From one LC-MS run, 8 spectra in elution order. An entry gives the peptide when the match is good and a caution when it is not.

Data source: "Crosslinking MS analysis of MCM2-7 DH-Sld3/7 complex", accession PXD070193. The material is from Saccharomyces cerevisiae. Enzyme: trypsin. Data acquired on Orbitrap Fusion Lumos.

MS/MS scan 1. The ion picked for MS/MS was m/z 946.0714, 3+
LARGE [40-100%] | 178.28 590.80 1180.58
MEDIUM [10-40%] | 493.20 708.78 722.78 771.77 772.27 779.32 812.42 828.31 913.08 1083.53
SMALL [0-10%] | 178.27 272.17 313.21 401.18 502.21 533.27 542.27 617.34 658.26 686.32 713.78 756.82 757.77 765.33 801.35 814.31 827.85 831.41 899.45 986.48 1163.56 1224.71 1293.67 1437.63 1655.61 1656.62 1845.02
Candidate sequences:
1. RREEDDS[Phospho]DSENELPPSSPQQHFR via the M+1 peak [highly likely, 85%]
2. RREEDDSDS[Phospho]ENELPPSSPQQHFR via the M+1 peak [less likely, 15%]
Elemental formula: C112H172N37O48P | Residues the ladder does not order: E3-D5, S7-E12, P18-R23
Fragment ions (top candidate): 812.42 [y6], 899.45 [y7], 986.48 [y8], 1083.53 [y9], 542.27 [y9(2+)], 1180.58 [y10], 590.80 [y10(2+)], 1293.67 [y11], 313.21 [b2], 686.32 [b5], 801.35 [b6], 401.18 [b6(2+)], 771.77 [b12(2+)], 1655.61 [b13], 828.31 [b13(2+)], 533.27 [y9-H2O(2+)], 1163.56 [y10-NH3], 493.20 [b8-H3PO4(2+)], 658.26 [b11-H3PO4(2+)], 722.78 [b12-H3PO4(2+)], 779.32 [b13-H3PO4(2+)], 827.85 [b14-H3PO4(2+)], 913.08 [p-H3PO4(3+)], 772.27 [b12(2+)+i], 1656.62 [b13+i]

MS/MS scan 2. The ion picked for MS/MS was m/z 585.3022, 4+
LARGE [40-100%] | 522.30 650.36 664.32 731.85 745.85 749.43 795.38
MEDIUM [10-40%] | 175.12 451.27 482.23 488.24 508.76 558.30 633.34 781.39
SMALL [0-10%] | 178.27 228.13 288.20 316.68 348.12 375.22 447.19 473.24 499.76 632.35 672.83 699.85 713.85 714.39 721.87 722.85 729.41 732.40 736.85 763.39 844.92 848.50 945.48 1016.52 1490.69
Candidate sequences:
1. TKRPVM[Oxidation]SEAVN[Ammonia-loss]DYVVQAYIR [more likely than not, 70%]
Fragment ions: 175.12 [y1], 288.20 [y2], 451.27 [y3], 522.30 [y4], 650.36 [y5], 749.43 [y6], 375.22 [y6(2+)], 848.50 [y7], 729.41 [b6], 945.48 [b8], 473.24 [b8(2+)], 1016.52 [b9], 508.76 [b9(2+)], 558.30 [b10(2+)], 664.32 [b12(2+)], 1490.69 [b13], 745.85 [b13(2+)], 795.38 [b14(2+)], 844.92 [b15(2+)], 633.34 [y5-NH3], 732.40 [y6-NH3], 499.76 [b9-H2O(2+)], 736.85 [b13-H2O(2+)], 228.13 [int. VQ]

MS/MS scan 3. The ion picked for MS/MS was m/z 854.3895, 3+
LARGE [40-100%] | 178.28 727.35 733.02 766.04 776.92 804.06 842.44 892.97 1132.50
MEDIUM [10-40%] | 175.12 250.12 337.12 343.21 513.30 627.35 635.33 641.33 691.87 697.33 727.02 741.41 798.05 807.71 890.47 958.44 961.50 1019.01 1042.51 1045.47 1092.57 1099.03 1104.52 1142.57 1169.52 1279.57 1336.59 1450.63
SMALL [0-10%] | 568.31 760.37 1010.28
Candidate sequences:
1. C[Trioxidation]NVC[Carbamidomethyl]DHTMAVEIDRGVIQEPAR [highly likely, 85%]
Elemental formula: C102H169N33O38S3 | Residues the ladder does not order: I12-D13, R14-E19, P20-A21
Fragment ions: 175.12 [y1], 343.21 [y3], 513.30 [y9(2+)], 627.35 [y11(2+)], 691.87 [y12(2+)], 741.41 [y13(2+)], 776.92 [y14(2+)], 842.44 [y15(2+)], 892.97 [y16(2+)], 961.50 [y17(2+)], 1019.01 [y18(2+)], 1099.03 [y19(2+)], 733.02 [y19(3+)], 766.04 [y20(3+)], 804.06 [y21(3+)], 337.12 [a3]

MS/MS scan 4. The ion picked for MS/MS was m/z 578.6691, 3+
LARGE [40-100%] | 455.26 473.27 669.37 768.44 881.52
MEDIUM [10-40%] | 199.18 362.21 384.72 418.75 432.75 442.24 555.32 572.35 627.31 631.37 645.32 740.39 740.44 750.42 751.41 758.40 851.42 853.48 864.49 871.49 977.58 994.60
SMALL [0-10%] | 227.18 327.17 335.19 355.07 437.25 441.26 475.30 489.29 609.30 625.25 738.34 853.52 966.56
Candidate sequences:
1. LRGDINVLLLGD[Dehydrated]PGTAK [less likely, 30%]
2. IRGDINVLLLGD[Dehydrated]PGTAK [less likely, 30%]
3. LRGDINVLLLGDPGT[Dehydrated]AK [less likely, 25%]
Fragment ions (top candidate): 473.27 [y5], 627.31 [y7], 740.39 [y8], 853.48 [y9], 966.56 [y10], 442.24 [b4], 555.32 [b5], 669.37 [b6], 335.19 [b6(2+)], 768.44 [b7], 384.72 [b7(2+)], 881.52 [b8], 441.26 [b8(2+)], 994.60 [b9], 631.37 [b12(2+)], 455.26 [y5-H2O], 609.30 [y7-H2O], 750.42 [b7-H2O], 751.41 [b7-NH3], 864.49 [b8-NH3], 432.75 [b8-NH3(2+)], 977.58 [b9-NH3], 489.29 [b9-NH3(2+)], 740.44 [a7], 853.52 [a8], 199.18 [int. LL-CO], 227.18 [int. LL], 327.17 [int. PGTA]

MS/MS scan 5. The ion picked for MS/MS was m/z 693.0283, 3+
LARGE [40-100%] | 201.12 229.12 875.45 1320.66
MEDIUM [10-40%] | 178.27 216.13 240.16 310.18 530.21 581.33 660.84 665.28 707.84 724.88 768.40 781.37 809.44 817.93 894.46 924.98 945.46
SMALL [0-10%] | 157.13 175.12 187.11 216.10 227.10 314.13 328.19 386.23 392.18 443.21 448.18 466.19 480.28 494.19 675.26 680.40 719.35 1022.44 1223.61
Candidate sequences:
1. DLVDVSKPGEEVEVTGIYK [almost certain, 99%]
Elemental formula: C92H149N21O33 | Residues the ladder does not order: D1-L2, G9-V12, G16-I17, Y18-K19
Fragment ions: 310.18 [y2], 480.28 [y4], 581.33 [y5], 680.40 [y6], 809.44 [y7], 1223.61 [y11], 1320.66 [y12], 660.84 [y12(2+)], 724.88 [y13(2+)], 768.40 [y14(2+)], 817.93 [y15(2+)], 875.45 [y16(2+)], 924.98 [y17(2+)], 229.12 [b2], 328.19 [b3], 443.21 [b4], 894.46 [b9-NH3], 201.12 [a2], 187.11 [int. VS], 216.13 [int. SK]

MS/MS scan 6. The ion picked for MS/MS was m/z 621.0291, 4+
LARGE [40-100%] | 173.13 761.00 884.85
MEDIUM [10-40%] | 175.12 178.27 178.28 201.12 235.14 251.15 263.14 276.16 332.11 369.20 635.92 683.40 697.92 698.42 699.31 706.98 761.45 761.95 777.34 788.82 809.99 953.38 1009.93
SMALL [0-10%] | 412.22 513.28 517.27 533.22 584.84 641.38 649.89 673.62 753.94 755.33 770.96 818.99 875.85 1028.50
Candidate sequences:
1. TVYVIHPNC[Carbamidomethyl]EVLDQLEPQDSS with a calcium ion in place of two protons (+37.947 Da); the site is not settled [about even, 40%]
Fragment ions: 533.22 [y5], 953.38 [y16(2+)], 1009.93 [y17(2+)], 201.12 [b2], 173.13 [a2], 513.28 [int. YVIH]

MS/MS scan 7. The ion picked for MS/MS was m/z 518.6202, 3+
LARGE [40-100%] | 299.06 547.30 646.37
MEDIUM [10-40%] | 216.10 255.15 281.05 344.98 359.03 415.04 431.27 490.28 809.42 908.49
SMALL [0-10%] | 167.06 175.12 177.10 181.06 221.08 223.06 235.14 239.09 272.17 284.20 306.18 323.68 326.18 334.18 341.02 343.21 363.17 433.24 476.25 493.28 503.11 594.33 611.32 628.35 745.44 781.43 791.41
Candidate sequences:
1. SQFLK[Acetyl]YVVGFAPR [highly likely, 90%]
Elemental formula: C75H112N18O18 | Residues the ladder does not order: S1-Q2
Fragment ions: 175.12 [y1], 272.17 [y2], 343.21 [y3], 490.28 [y4], 547.30 [y5], 745.44 [y7], 216.10 [b2], 363.17 [b3], 476.25 [b4], 323.68 [b5(2+)], 809.42 [b6], 908.49 [b7], 255.15 [y2-NH3], 326.18 [y3-NH3], 628.35 [b5-H2O], 791.41 [b6-H2O], 781.43 [a6], 284.20 [int. LK[Acetyl]], 306.18 [int. K[Acetyl]Y-CO], 334.18 [int. K[Acetyl]Y], 431.27 [int. FLK[Acetyl]], 433.24 [int. K[Acetyl]YV], 594.33 [int. FLK[Acetyl]Y]

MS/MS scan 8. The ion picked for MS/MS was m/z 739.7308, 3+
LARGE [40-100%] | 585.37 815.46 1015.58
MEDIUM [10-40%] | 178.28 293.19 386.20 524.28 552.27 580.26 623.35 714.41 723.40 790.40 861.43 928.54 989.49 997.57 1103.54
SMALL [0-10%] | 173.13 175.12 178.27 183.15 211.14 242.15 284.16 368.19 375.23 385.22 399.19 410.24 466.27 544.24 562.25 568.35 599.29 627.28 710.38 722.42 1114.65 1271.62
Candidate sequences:
1. YN[Deamidated]STLPLAQNVSLTEPILSR [highly likely, 95%]
Elemental formula: C98H161N25O33 | Residues the ladder does not order: Y1-L5, P6-L7, P16-I17, L18-S19
Fragment ions: 175.12 [y1], 375.23 [y3], 585.37 [y5], 293.19 [y5(2+)], 714.41 [y6], 815.46 [y7], 928.54 [y8], 1015.58 [y9], 1114.65 [y10], 580.26 [b5], 790.40 [b7], 861.43 [b8], 989.49 [b9], 1103.54 [b10], 568.35 [y5-NH3], 997.57 [y9-H2O], 562.25 [b5-H2O], 1271.62 [b12-H2O], 552.27 [a5], 183.15 [int. LP-CO], 211.14 [int. LP], 410.24 [int. PLAQ], 524.28 [int. PLAQN], 623.35 [int. PLAQNV]